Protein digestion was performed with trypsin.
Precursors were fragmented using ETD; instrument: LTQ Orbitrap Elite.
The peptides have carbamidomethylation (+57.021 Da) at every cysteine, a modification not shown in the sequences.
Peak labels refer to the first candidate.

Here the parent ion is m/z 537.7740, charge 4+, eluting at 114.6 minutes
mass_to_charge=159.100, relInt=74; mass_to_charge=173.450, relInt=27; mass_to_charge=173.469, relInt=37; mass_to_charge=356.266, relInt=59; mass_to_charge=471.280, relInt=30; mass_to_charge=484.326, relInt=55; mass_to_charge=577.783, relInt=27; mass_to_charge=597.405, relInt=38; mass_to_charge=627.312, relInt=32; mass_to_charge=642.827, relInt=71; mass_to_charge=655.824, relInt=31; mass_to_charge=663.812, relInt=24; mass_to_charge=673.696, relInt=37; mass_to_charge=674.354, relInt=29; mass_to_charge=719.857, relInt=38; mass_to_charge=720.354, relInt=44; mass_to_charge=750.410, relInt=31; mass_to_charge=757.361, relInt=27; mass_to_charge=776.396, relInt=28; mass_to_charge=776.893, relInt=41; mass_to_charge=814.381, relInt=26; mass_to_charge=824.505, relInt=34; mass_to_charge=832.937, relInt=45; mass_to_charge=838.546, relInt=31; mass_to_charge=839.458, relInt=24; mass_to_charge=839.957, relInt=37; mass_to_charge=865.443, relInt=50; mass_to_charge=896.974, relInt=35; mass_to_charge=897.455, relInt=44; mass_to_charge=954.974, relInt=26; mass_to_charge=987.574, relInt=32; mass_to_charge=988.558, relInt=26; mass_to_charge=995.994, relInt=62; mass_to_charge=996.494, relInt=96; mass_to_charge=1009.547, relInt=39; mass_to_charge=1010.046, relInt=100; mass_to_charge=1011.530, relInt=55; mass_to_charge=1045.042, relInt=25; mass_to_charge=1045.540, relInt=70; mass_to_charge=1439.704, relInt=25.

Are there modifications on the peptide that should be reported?
Yes, the following: cyclisation to pyroglutamate on the N-terminus.

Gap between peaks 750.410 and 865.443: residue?
Spacing 115.033 -> aspartate (D), residue mass 115.027.

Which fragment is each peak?
996.494 c16^2+i; 159.100 z1; 642.827 c10^2; 995.994 c16^2; 865.443 z7; 824.505 c7; 987.574 c8; 750.410 z6; 674.354 z16^3; 757.361 c12^2; 814.381 c13^2

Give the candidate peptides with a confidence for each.
[Gln->pyro-Glu]-QILEALRYCHDNNIIHR (firm, 99%)

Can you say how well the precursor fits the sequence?
Theoretical m/z = 537.7746, thus error = -1.2 ppm.

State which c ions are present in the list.
c7, c8, c10, c12, c13 and c16.